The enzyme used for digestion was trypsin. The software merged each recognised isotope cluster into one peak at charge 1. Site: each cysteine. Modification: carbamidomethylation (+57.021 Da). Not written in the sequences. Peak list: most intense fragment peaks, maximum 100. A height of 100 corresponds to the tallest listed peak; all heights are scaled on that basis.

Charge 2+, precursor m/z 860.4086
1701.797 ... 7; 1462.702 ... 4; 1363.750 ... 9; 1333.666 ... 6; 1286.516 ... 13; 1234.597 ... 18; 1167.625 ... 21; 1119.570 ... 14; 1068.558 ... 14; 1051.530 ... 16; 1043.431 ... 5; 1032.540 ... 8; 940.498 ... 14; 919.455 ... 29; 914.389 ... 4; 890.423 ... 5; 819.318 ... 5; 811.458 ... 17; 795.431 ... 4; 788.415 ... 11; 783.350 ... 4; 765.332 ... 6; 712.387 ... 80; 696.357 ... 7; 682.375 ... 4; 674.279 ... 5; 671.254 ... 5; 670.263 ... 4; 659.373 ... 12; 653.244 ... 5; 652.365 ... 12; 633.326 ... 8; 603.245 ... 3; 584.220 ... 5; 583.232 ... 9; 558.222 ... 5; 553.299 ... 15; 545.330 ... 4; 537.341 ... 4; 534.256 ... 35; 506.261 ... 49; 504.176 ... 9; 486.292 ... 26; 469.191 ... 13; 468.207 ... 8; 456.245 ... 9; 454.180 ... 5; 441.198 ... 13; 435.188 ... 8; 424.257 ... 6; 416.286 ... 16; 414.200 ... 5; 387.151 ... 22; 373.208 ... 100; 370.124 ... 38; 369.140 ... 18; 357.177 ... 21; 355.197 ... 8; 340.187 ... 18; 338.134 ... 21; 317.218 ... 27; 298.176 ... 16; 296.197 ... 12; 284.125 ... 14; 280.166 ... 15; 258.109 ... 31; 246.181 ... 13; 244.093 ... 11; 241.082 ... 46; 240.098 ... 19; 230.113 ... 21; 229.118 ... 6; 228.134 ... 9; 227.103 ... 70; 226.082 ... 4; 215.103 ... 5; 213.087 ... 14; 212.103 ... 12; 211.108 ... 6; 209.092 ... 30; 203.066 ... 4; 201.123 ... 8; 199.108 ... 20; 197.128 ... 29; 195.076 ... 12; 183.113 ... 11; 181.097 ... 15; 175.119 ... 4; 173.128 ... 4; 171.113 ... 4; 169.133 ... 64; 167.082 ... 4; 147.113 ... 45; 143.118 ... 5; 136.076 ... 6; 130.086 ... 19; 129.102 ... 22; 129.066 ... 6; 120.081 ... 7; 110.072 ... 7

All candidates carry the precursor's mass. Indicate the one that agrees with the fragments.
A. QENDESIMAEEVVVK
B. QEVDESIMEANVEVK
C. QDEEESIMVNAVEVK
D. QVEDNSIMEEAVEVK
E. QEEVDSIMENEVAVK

Answer: E, QEEVDSIMENEVAVK. b and y ions matched: 4 for A, 10 for B, 5 for C, 5 for D and 15 for E.

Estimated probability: 0.99
Fragment annotation: 147.113 is y1, 246.181 is y2, 317.218 is y3, 416.286 is y4, 545.330 is y5, 659.373 is y6, 788.415 is y7, 919.455 is y8, 1032.540 is y9, 1119.570 is y10, 1234.597 is y11, 1333.666 is y12, 1462.702 is y13, 258.109 is b2, 387.151 is b3, 129.102 is y1-H2O, 130.086 is y1-NH3, 240.098 is b2-H2O, 241.082 is b2-NH3, 369.140 is b3-H2O, 370.124 is b3-NH3, 468.207 is b4-H2O, 469.191 is b4-NH3, 583.232 is b5-H2O, 584.220 is b5-NH3, 670.263 is b6-H2O, 671.254 is b6-NH3, 783.350 is b7-H2O, 914.389 is b8-H2O, 1043.431 is b9-H2O, 1286.516 is b11-H2O, 230.113 is a2, 414.200 is int(NEVA), 504.176 is int(MENE)